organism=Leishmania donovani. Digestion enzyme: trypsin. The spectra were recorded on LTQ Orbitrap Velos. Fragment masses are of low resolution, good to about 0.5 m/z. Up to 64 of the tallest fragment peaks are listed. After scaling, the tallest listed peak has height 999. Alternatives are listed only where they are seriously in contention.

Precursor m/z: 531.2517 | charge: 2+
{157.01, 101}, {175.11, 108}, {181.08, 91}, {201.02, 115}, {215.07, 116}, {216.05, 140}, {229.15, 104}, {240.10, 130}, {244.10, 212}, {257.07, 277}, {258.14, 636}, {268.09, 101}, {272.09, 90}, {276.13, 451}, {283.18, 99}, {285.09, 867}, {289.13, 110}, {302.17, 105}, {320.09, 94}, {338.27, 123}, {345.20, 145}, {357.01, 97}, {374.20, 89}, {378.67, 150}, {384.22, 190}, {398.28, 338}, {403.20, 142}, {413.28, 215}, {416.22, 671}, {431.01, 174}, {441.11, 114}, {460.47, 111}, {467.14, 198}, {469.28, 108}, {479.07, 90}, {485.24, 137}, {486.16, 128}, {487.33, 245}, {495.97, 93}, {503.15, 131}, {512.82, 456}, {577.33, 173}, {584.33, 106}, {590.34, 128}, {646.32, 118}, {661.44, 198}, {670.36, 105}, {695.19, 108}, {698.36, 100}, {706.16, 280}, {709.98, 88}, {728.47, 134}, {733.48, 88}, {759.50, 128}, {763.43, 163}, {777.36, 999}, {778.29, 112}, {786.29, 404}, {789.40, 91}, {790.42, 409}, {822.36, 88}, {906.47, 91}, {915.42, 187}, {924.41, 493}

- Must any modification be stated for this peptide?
  Modifications to report: none.

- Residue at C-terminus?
  It is lysine (K).

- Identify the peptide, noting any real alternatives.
  1. HFAEVSDEK (secure, 99%)

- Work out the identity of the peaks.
  257.07 a(2), 258.14 y(2)-H2O, 276.13 y(2), 285.09 b(2), 289.13 y(5)²⁺, 467.14 b(4)-H2O, 485.24 b(4), 577.33 y(5), 584.33 b(5), 706.16 y(6), 777.36 y(7), 778.29 y(7) 13C, 786.29 b(7), 915.42 b(8), 924.41 y(8)